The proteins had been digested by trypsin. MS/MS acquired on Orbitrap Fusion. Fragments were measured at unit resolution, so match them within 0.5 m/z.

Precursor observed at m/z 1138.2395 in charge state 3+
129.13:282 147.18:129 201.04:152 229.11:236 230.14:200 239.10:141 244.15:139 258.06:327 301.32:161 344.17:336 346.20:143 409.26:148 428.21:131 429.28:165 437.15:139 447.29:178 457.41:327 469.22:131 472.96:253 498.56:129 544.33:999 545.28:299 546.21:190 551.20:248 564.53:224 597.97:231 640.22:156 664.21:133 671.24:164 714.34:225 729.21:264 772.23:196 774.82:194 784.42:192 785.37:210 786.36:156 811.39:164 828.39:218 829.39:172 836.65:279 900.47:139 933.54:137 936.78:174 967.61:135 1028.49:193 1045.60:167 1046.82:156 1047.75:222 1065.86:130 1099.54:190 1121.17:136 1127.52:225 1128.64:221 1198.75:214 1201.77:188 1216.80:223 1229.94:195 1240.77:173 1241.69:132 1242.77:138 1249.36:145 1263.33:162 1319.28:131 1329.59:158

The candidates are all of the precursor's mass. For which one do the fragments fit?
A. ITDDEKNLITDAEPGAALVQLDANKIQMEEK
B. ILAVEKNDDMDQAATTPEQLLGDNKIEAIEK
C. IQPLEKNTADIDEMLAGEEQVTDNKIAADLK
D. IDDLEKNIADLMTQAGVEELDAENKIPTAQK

The answer is IDDLEKNIADLMTQAGVEELDAENKIPTAQK, option D.

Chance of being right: 0.99
Ions assigned:
544.33 → y_5
344.17 → b_3
258.06 → y_2-NH3
457.41 → b_4
545.28 → y_5 iso1
129.13 → y_1-H2O
836.65 → b_15++
229.11 → b_2
714.34 → b_6
1127.52 → b_10
564.53 → b_10++
828.39 → b_7
785.37 → y_7
1028.49 → y_9
1099.54 → y_10 or a_10
447.29 → y_4
1240.77 → b_11
811.39 → b_7-NH3
201.04 → a_2
346.20 → y_3
1241.69 → b_11 iso1
147.18 → y_1